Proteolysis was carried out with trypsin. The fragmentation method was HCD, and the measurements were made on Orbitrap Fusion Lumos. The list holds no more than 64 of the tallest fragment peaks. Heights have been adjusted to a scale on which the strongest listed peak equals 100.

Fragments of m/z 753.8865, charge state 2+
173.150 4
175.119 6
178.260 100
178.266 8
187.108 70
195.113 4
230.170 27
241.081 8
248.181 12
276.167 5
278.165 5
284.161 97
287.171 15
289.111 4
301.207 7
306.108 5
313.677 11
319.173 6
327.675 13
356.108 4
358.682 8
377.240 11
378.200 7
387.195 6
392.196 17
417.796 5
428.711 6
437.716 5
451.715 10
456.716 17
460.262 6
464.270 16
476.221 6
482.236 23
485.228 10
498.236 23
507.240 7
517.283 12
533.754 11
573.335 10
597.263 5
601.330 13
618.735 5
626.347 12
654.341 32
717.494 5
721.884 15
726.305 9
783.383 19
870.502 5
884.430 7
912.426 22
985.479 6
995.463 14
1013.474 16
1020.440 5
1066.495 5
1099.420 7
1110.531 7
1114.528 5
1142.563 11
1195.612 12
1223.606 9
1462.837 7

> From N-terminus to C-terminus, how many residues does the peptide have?
A total of 12 residues.

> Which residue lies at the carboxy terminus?
Alanine (A)

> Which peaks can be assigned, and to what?
y2 +PA	187.108
y3 +P	284.161
b2 +(+229.16)-TE	460.262
b3 +G	517.283
b4 +H	654.341
b5 +E	783.383
b6 +E	912.426
b6++	456.716
b7 +T	1013.474
b7++	507.240
b8 +P	1110.531
b9 +L	1223.606
b7-H2O	995.463
b7-H2O++	498.236
a4	626.347
a6	884.430
a7	985.479
a9	1195.612
whole tag	230.170

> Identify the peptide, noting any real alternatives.
(+229.16)-TEGHEETPLPPA
Confidence in the match: near certain, 99%

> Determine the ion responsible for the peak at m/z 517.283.
The peak at m/z 517.283 is assigned to b3, which represents the first 3 residues (TEG), charge 1+.

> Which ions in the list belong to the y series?
y2 and y3.